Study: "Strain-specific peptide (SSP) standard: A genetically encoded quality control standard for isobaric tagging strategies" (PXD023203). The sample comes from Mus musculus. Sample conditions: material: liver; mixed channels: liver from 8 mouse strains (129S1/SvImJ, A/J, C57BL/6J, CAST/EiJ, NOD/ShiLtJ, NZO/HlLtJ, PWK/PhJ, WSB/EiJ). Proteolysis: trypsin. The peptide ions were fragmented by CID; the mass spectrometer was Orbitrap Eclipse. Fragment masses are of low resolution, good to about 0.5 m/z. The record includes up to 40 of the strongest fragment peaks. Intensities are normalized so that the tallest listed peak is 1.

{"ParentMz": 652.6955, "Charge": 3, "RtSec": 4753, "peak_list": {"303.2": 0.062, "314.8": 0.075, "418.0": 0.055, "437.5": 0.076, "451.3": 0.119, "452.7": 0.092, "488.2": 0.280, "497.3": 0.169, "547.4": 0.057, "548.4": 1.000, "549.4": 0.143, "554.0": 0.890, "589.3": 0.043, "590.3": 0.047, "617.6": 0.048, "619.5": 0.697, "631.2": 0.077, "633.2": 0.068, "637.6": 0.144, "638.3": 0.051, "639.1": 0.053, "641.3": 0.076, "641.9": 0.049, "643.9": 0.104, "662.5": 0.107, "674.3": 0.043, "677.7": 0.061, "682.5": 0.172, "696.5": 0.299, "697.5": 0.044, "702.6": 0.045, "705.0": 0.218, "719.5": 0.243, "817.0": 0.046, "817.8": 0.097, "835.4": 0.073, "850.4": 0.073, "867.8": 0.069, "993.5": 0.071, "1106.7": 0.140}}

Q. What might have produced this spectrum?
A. (+304.21)-GDLSSASAIMGNPK(+304.21) 99%

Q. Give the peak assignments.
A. 548.4: y2, 554.0: b9++, 619.5: b10++, 488.2: b8-H2O++, 719.5: y4, 705.0: b12++, 497.3: b8++, 549.4: y2 isotope, 1106.7: b9, 451.3: y1, 662.5: y3, 452.7: b7-H2O++, 835.4: b6, 850.4: y5, 993.5: b8, 590.3: b3

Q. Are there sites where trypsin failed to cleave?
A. Count: 0.

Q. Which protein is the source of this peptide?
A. Hemoglobin subunit beta-2 (Hbb-b2, P02089), residues 47 to 60; number of other genes with the same peptide: 1.